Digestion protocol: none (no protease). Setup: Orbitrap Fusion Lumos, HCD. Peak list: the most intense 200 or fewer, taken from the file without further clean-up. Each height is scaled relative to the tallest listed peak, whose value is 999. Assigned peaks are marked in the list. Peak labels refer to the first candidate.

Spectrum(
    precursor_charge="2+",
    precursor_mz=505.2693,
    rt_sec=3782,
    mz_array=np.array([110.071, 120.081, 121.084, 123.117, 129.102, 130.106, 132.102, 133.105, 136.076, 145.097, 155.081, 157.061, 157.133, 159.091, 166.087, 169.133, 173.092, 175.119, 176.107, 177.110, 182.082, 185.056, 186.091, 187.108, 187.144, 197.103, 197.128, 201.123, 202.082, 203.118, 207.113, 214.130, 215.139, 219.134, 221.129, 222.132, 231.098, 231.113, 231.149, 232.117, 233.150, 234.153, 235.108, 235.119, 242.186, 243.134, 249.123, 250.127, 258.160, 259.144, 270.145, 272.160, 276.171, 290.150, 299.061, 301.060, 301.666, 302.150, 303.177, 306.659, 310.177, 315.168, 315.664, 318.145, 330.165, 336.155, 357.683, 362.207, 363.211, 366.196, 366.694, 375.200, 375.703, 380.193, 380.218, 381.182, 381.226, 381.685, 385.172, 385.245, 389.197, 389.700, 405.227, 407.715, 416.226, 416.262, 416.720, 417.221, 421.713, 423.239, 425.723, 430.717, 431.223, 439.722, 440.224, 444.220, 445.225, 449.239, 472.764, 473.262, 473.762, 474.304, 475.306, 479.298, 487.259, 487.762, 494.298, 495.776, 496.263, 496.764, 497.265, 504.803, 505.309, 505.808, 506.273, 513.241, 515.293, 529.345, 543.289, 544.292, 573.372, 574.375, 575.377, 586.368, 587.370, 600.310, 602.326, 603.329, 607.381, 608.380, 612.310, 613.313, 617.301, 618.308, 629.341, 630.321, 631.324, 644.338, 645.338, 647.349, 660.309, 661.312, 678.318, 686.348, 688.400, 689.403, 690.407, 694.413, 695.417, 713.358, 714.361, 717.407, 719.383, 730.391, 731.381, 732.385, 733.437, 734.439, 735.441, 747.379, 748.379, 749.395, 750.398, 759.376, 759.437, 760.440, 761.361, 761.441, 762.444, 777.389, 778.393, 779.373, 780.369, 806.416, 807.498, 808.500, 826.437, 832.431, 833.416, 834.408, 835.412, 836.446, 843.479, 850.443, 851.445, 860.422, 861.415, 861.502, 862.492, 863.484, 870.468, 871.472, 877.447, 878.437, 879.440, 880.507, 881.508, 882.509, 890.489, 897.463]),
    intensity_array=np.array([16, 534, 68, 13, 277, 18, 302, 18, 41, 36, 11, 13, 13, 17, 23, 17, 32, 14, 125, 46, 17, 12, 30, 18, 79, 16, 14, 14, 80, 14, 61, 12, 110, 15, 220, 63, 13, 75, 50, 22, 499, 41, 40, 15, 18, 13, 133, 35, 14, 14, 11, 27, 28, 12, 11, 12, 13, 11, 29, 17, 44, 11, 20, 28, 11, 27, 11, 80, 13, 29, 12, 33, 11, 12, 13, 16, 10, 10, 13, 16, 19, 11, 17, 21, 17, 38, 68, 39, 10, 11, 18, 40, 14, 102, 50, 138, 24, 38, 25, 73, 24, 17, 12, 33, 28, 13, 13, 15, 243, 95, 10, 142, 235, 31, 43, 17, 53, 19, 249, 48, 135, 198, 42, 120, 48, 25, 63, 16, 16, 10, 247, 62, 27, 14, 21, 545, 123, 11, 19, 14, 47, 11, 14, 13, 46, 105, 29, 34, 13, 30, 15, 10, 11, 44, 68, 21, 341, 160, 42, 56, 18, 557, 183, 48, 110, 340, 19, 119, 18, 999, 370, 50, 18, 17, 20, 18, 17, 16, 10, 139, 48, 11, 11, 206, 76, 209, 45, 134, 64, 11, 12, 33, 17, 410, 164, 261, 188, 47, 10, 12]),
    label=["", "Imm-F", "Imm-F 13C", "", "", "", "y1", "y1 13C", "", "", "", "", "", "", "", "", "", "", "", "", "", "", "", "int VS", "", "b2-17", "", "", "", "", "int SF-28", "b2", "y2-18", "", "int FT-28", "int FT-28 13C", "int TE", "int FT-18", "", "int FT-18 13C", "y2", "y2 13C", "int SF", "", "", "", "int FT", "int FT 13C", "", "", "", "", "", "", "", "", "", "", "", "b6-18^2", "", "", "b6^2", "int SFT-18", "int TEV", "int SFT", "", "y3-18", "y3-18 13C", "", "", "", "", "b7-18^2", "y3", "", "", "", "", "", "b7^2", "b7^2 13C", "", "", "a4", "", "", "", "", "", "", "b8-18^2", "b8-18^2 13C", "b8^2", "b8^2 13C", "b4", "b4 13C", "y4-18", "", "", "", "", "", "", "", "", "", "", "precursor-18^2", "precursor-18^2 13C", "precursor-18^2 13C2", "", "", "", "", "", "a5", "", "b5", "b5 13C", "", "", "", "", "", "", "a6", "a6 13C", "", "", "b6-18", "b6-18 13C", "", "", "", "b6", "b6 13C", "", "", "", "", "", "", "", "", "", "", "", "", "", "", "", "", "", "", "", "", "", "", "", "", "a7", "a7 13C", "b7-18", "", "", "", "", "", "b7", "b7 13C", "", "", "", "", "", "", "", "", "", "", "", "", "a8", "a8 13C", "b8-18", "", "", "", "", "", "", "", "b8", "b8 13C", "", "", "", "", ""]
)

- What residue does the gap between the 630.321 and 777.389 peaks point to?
  Delta = 147.068; match: phenylalanine (F) (residue mass 147.068).

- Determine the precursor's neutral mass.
  Applying (m/z − 1.00728) × 2 yields 1008.524 Da.

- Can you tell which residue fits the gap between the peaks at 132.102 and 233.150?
  Difference 101.048, in line with threonine (T) (residue mass 101.048).

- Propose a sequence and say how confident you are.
  * GRTEVSFTL (0.99)

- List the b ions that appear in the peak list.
  b2, b4, b5, b6, b7 and b8.

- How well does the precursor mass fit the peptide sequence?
  Theoretical m/z 505.2693; mass error 0.0 ppm.